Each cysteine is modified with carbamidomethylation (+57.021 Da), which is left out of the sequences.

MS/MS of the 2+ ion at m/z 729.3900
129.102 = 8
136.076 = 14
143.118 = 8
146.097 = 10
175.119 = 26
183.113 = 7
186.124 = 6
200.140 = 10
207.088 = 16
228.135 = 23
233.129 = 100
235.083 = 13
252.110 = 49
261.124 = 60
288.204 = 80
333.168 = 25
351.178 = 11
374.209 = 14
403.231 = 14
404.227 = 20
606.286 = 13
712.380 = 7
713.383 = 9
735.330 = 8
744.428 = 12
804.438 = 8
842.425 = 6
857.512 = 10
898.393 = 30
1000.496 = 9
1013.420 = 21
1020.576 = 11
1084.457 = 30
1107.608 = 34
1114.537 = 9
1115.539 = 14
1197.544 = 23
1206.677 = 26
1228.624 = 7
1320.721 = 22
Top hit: HNVSYILIDDIR, probability 99%
Precursor mass error: -1.4 ppm | Matched intensity: 42% | Bond coverage: 9 of 11 | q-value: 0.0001 | From protein: UDP-N-acetylmuramoyl-L-alanyl-D-glutamate--2,6-diaminopimelate ligase (murE, Q8R635) | Protein's organism: Fusobacterium nucleatum | Observed mass: 1456.765 Da
Annotated peaks: imm Y (136.076) | y1 (175.119) | b2-NH3 (235.083) | b2 (252.110) | y2 (288.204) | b3-H2O (333.168) | b3 (351.178) | y3 (403.231) | y6 (744.428) | y7 (857.512) | y8 (1020.576) | y9 (1107.608) | y10 (1206.677) | y11 (1320.721)

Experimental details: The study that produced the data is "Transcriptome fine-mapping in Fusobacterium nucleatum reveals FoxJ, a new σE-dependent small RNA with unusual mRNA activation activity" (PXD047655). Taxon: Fusobacterium nucleatum subsp. nucleatum ATCC 23726. Sample details: strain: ATCC 23726; material: cells; genome: NZ_CP028109.1. Proteins were cut into peptides with trypsin. Tandem mass spectra were obtained on Orbitrap Fusion by means of HCD fragmentation.